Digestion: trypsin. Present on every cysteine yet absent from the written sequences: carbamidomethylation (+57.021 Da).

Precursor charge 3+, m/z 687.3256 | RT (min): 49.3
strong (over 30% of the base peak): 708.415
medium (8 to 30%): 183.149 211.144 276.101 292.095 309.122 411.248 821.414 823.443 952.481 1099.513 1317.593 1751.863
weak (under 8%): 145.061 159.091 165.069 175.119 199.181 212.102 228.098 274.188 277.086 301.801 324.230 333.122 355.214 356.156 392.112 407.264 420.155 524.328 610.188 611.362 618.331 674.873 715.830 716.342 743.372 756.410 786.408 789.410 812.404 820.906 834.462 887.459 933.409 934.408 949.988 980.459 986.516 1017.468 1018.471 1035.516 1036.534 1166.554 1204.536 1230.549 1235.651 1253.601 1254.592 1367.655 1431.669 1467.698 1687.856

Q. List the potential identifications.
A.
  SGM(+15.99)QPLISMM(+15.99)EDPSLHVR (prob. 95%)

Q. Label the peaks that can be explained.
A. 145.061 is b(2), 175.119 is y(1), 183.149 is internal PL-CO, 211.144 is internal PL, 228.098 is b(3)-CH4SO, 274.188 is y(2), 276.101 is internal M(+15.99)Q, 277.086 is internal M(+15.99)E, 292.095 is b(3), 324.230 is internal PLI, 333.122 is internal GM(+15.99)Q, 356.156 is b(4)-CH4SO, 392.112 is internal M(+15.99)ED, 411.248 is y(3), 420.155 is b(4), 524.328 is y(4), 611.362 is y(5), 708.415 is y(6), 715.830 is y(12)^2+, 743.372 is b(7), 812.404 is b(8)-H2O, 820.906 is y(14)^2+, 823.443 is y(7), 934.408 is b(17)-H2O^2+, 952.481 is y(8), 1035.516 is y(9)-CH4SO, 1099.513 is y(9), 1166.554 is y(10)-CH4SO, 1230.549 is y(10), 1317.593 is y(11), 1751.863 is y(15)-NH3

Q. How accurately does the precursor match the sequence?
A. Computed m/z 687.3252, giving +0.6 ppm error.

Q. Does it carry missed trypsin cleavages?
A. Count: 0.

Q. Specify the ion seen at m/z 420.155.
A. The peak at m/z 420.155 is assigned to b(4), which represents the first 4 residues (SGMQ), charge 1+.